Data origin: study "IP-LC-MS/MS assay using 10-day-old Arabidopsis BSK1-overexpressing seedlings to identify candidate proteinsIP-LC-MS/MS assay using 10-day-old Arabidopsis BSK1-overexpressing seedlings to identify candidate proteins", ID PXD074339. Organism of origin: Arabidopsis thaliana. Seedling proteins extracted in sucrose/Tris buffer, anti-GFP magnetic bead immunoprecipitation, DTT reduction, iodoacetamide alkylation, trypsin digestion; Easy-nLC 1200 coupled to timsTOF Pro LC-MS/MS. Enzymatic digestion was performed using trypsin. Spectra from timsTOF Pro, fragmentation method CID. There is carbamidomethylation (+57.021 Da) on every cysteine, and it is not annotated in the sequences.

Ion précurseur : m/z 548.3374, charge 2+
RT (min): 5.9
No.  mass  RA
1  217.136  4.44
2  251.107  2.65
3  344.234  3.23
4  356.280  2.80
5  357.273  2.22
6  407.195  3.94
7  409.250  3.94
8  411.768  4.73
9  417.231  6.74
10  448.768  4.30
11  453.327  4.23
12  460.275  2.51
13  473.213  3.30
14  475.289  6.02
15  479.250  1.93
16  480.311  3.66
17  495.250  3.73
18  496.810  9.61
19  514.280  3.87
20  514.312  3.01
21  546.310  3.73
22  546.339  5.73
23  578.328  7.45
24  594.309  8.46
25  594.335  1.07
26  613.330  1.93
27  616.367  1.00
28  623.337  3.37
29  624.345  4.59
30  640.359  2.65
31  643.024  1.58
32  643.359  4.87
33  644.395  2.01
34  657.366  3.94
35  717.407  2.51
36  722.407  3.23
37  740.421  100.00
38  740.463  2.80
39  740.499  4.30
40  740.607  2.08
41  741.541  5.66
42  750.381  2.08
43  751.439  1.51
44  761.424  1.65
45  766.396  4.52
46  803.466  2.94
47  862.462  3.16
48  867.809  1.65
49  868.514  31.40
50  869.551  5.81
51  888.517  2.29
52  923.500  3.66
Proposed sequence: VKKPPHYVK, almost certain
Molecular formula: C53H86N14O11; Mass error: +0.2 ppm; Share of listed intensity explained: 53%; Bond coverage: 6 of 8; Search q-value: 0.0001; Neutral mass: 1094.660 Da; Residues whose order the peaks leave open: V1-K2, Y7-V8
Identified fragments: 409.250 y3, 546.310 y4, 643.359 y5, 740.421 y6, 868.514 y7, 453.327 b4, 475.289 b8 2+, 460.275 internal KPPH, 594.309 internal PPHYV